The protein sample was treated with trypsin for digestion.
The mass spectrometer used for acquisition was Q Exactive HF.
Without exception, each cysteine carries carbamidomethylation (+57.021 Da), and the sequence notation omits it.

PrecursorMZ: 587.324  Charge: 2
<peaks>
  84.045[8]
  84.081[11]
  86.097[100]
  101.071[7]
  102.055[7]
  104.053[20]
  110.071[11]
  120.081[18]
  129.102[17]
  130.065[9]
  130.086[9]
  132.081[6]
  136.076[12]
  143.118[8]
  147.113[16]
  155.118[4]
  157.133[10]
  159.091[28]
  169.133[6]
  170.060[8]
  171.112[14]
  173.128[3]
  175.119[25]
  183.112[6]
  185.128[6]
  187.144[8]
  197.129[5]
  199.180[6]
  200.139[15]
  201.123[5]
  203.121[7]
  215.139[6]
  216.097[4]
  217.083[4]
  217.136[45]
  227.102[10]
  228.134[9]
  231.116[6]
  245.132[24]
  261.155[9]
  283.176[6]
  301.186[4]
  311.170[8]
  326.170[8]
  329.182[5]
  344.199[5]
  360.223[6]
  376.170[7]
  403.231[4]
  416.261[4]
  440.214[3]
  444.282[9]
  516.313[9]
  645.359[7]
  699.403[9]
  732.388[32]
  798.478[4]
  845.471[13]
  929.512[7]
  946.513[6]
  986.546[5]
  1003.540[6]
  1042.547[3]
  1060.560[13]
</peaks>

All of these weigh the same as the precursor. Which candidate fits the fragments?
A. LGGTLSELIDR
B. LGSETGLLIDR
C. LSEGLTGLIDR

LGGTLSELIDR (A). For the b and y ions, the match counts are 12 for A, 6 for B and 5 for C.

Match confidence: fairly confident
Peak annotations: y1 = 175.12; y3 = 403.23; y4 = 516.31; y5 = 645.36; y6 = 732.39; y7 = 845.47; y8 = 946.51; y9 = 1003.54; y10 = 1060.56; b2 = 171.11; b3 = 228.13; b4 = 329.18; y10-H2O = 1042.55; b4-H2O = 311.17; a2 = 143.12; a3 = 200.14; a4 = 301.19; internal-GGT = 216.10; Imm-E-H2O = 84.05; Imm-L/I = 86.10; Imm-E = 102.06